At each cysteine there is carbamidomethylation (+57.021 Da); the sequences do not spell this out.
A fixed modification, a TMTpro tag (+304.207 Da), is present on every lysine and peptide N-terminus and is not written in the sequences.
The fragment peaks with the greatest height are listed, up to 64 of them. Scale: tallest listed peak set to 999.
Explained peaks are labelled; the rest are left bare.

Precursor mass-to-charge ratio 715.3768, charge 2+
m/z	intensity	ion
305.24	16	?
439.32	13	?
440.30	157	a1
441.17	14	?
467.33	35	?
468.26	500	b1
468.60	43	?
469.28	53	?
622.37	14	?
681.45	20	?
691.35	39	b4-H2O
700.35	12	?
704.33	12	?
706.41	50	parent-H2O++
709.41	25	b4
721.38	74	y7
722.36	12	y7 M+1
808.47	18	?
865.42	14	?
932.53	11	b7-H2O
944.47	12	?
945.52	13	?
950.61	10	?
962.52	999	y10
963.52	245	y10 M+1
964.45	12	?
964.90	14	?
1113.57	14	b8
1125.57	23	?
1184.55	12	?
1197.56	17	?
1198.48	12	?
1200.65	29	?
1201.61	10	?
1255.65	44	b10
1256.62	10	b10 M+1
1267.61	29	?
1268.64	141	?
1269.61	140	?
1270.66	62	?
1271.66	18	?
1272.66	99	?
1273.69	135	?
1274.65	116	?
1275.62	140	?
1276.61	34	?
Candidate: YPGSPGSYAAR
Probability: 0.99
Modified residues: only the fixed ones
Monoisotopic mass: 1428.7322 Da
Explained intensity: 62%
Bond coverage: 4 of 10
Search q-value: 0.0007
Protein match: Glutaminyl-peptide cyclotransferase (QPCT, G7N9U7)
Taxon: Macaca mulatta
Precursor neutral mass: 1428.739 Da

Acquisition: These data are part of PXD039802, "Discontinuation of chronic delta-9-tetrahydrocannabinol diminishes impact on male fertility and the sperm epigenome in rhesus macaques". Sample origin: Macaca mulatta. Experimental condition: run type: fraction series; material: seminal fluid; mixed conditions: pre-THC, moderate THC, heavy THC and post-discontinuation samples plus pooled reference. The enzyme used for digestion was trypsin. The instrument in this experiment was Orbitrap Fusion. MS2 resolution: low (0.5 m/z tolerance).